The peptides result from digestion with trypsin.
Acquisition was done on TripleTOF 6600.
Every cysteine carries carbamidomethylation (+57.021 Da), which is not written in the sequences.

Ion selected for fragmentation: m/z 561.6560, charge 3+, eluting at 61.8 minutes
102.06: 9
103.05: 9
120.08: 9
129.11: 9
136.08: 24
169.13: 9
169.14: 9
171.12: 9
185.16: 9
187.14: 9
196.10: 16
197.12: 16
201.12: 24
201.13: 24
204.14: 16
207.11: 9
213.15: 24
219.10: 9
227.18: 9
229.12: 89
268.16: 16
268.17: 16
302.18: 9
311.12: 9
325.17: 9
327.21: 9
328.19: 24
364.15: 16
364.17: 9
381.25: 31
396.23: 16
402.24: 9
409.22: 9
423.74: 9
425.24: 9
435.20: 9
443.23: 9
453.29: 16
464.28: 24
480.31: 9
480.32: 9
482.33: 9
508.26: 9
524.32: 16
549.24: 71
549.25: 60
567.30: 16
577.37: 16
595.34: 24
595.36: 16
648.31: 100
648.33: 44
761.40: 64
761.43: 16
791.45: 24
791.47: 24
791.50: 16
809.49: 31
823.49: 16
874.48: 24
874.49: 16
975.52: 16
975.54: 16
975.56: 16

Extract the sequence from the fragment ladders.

Precursor record: m/z 561.6560 | charge 3+ | neutral mass 1681.946 Da.

y-ion ladder, read starting at the C-terminus, from H2O plus a proton (19.018):
y2 204.14: +185.12 = a gap that could be G + K
y3 364.17: +160.03 = C(+57.02)
y4 435.20: +71.03 = A
y5 549.25: +114.05 = N
y6 648.31: +99.06 = V
y7 761.40: +113.09 = L/I
y8 874.48: +113.08 = L/I
y9 975.54: +101.06 = T
Interval from the last y ion to the full peptide (MH+): 707.41 = residues not identified by this step

b ions: N-terminus first, starting mass one proton (1.007):
b2 229.12: +228.11 = a gap that could be D + L/I, or E + V, or M + P
b3 328.19: +99.07 = V
b4 425.24: +97.05 = P
b5 524.32: +99.08 = V
b6 595.34: +71.02 = A

Given the precursor mass, the b ion at 595.34 and the y ion at 975.54 break bonds that are 113.08 apart: L/I

Reading, N- to C-terminus: [gap 228.11]VPVALTLLVNAC[gap 185.12] (unresolved stretches are given as masses). L stands for leucine or isoleucine, which have the same mass.

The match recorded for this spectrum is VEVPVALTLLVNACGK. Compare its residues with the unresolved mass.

- VE: calculated 228.111, observed 228.11
- GK: calculated 185.116, observed 185.12
The whole peptide comes to 1681.944 Da, against 1681.946 measured.

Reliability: very strong
Labelled peaks:
204.14 y2
364.17 y3
435.20 y4
549.25 y5
648.31 y6
761.40 y7
874.48 y8
975.54 y9
229.12 b2
328.19 b3
425.24 b4
524.32 b5
595.34 b6
809.49 b8
129.11 y1-H2O
791.47 b8-H2O
201.13 a2
171.12 int. VA
227.18 int. LL
268.17 int. PVA
381.25 int. PVAL
102.06 immonium E